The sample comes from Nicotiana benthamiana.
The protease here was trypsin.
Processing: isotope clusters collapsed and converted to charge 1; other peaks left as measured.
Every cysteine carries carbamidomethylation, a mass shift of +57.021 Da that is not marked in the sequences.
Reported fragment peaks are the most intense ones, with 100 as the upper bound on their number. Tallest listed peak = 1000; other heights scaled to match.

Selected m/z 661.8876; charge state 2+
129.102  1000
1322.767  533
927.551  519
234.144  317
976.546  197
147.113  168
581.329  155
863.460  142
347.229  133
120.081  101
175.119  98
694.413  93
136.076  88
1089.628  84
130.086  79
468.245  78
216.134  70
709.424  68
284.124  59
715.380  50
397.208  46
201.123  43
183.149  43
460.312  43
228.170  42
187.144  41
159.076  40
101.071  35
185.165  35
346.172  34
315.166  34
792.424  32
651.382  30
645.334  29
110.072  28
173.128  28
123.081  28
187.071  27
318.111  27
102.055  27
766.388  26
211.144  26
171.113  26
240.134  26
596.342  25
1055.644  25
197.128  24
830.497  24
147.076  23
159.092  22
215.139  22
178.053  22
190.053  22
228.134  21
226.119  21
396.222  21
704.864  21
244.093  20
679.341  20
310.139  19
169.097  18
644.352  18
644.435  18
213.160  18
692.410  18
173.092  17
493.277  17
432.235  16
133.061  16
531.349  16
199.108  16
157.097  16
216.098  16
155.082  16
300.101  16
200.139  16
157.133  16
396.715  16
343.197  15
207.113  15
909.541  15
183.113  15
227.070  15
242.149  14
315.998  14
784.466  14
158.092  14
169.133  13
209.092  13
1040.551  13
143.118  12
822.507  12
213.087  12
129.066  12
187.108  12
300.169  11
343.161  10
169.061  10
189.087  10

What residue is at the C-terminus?
Lysine, written K.

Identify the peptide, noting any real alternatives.
[Gln->pyro-Glu]-QGVKPGELAIISK (confidence 99%)

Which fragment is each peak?
147.11 -> y1 +K; 234.14 -> y2 +S; 347.23 -> y3 +I; 460.31 -> y4 +I; 531.35 -> y5 +A; 644.44 -> y6 +L; 830.50 -> y8 +GE; 927.55 -> y9 +P; 1055.64 -> y10 +K; 169.06 -> b2 +[Gln->pyro-Glu]-QG; 396.22 -> b4 +VK; 493.28 -> b5 +P; 679.34 -> b7 +GE; 792.42 -> b8 +L; 396.72 -> b8^2; 863.46 -> b9 +A; 432.24 -> b9^2; 976.55 -> b10 +I; 1089.63 -> b11 +I; 129.10 -> y1-H2O; 130.09 -> y1-NH3; 216.13 -> y2-H2O; 909.54 -> y9-H2O; 240.13 -> a3; 1322.77 -> precursor; 284.12 -> PGE internal; 397.21 -> PGEL internal; 468.25 -> PGELA internal; 581.33 -> PGELAI internal; 101.07 -> Imm-Q; 102.06 -> Imm-E